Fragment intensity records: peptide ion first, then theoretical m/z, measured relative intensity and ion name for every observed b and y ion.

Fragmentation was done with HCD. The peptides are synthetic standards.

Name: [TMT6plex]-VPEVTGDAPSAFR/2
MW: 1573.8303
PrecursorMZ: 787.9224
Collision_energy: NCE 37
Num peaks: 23
175.119 13 y1+
322.187 2 y2+
329.239 68 b1+
393.224 3 y3+
426.291 1 b2+
480.257 1 y4+
555.334 10 b3+
577.309 12 y5+
623.807 2 y12++
648.346 100 y6+
654.402 7 b4+
755.450 2 b5+
763.373 2 y7+
820.395 6 y8+
921.442 10 y9+
927.498 16 b7+
998.536 7 b8+
1020.511 11 y10+
1149.553 5 y11+
1182.620 1 b10+
1246.606 80 y12+
1253.657 1 b11+
1400.726 1 b12+

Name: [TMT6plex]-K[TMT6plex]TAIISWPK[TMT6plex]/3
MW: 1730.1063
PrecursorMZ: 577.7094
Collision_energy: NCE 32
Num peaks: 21
237.168 13 y2++
294.218 3 b1++
330.208 3 y3++
344.742 5 b2++
376.276 10 y1+
380.260 27 b3++
436.802 52 b4++
473.328 100 y2+
493.344 46 b5++
536.860 65 b6++
587.428 2 b1+
629.900 17 b7++
659.408 12 y3+
746.440 23 y4+
759.513 3 b3+
859.524 10 y5+
872.597 5 b4+
972.608 3 y6+
985.681 4 b5+
1072.713 6 b6+
1258.792 2 b7+

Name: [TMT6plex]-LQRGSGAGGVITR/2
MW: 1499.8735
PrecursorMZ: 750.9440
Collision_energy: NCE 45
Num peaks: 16
175.119 100 y1+
276.167 14 y2+
343.254 30 b1+
389.251 7 y3+
471.313 20 b2+
478.777 7 b8++
507.288 47 b9++
545.341 5 y5+
556.822 17 b10++
627.414 6 b3+
673.399 7 y7+
730.421 8 y8+
817.453 6 y9+
874.474 22 y10+
1013.569 19 b9+
1112.637 6 b10+

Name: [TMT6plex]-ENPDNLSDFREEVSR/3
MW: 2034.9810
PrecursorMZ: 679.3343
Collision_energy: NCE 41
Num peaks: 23
175.119 53 y1+
262.151 10 y2+
359.213 30 b1+
361.219 15 y3+
388.206 4 y6++
461.741 100 y7++
473.256 67 b2+
490.262 15 y4+
562.770 1 y9++
570.308 4 b3+
619.305 26 y5+
676.334 25 y11++
685.335 44 b4+
709.349 1 b10++
773.870 2 b11++
782.374 12 y13++
799.378 32 b5+
838.392 5 b12++
839.395 5 y14++
912.462 3 b6+
922.474 6 y7+
999.494 3 b7+
1114.521 11 b8+

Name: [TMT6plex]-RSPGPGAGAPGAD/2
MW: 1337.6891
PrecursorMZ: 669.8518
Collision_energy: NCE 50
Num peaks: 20
134.045 43 y1+
205.082 34 y2+
262.103 27 y3+
359.156 98 y4+
386.271 70 b1+
391.230 67 b6++
426.748 54 b7++
430.193 3 y5+
455.259 100 b8++
473.303 17 b2+
490.777 18 b9++
539.304 4 b10++
567.815 2 b11++
570.356 4 b3+
627.378 13 b4+
781.452 14 b6+
852.489 11 b7+
866.400 2 y11+
909.510 34 b8+
980.547 7 b9+

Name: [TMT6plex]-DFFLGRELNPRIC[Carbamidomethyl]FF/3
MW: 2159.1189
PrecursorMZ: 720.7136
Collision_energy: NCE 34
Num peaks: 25
166.086 30 y1+
313.155 27 y2+
345.197 46 b1+
473.185 8 y3+
483.274 40 b6++
492.266 35 b2+
547.795 18 b7++
604.337 16 b8++
639.334 57 b3+
661.359 100 b9++
676.351 4 y10++
704.861 10 y11++
709.885 6 b10++
742.370 4 y5+
752.418 30 b4+
761.403 9 y12++
787.936 4 b11++
809.440 13 b5+
834.938 15 y13++
839.423 43 y6+
908.472 55 y14++
953.466 21 y7+
1066.550 16 y8+
1195.593 13 y9+
1321.710 2 b9+

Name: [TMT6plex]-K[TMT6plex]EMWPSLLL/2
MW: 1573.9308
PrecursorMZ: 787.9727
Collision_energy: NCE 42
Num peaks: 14
132.102 2 y1+
245.186 11 y2+
517.299 98 b4++
542.355 2 y5+
565.825 33 b5++
587.428 17 b1+
609.341 100 b6++
665.883 7 b7++
716.471 39 b2+
722.425 1 b8++
847.511 39 b3+
1033.590 21 b4+
1217.675 7 b6+
1330.759 2 b7+

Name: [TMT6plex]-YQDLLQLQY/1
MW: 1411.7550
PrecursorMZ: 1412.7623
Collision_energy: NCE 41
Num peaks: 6
393.234 16 b1+
521.292 12 b2+
636.319 100 b3+
749.403 18 b4+
862.487 7 b5+
990.546 3 b6+

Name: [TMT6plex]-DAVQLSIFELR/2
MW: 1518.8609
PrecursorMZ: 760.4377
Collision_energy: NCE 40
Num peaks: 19
175.119 100 y1+
288.203 75 y2+
345.197 57 b1+
416.234 64 b2+
417.246 9 y3+
515.303 66 b3+
564.314 9 y4+
643.361 81 b4+
677.398 9 y5+
756.445 27 b5+
764.430 22 y6+
843.477 50 b6+
877.514 15 y7+
956.561 16 b7+
1005.573 28 y8+
1103.630 10 b8+
1104.641 16 y9+
1175.678 46 y10+
1232.672 12 b9+

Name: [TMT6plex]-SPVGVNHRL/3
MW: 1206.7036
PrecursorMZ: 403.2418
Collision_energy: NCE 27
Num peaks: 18
132.102 6 y1+
213.135 7 y3++
270.156 16 y4++
288.203 7 y2+
317.202 66 b1+
319.690 9 y5++
348.201 11 y6++
414.255 7 b2+
425.262 23 y3+
446.262 1 y8++
513.323 17 b3+
539.305 79 y4+
570.345 100 b4+
638.373 9 y5+
669.413 9 b5+
695.395 36 y6+
783.456 2 b6+
794.463 2 y7+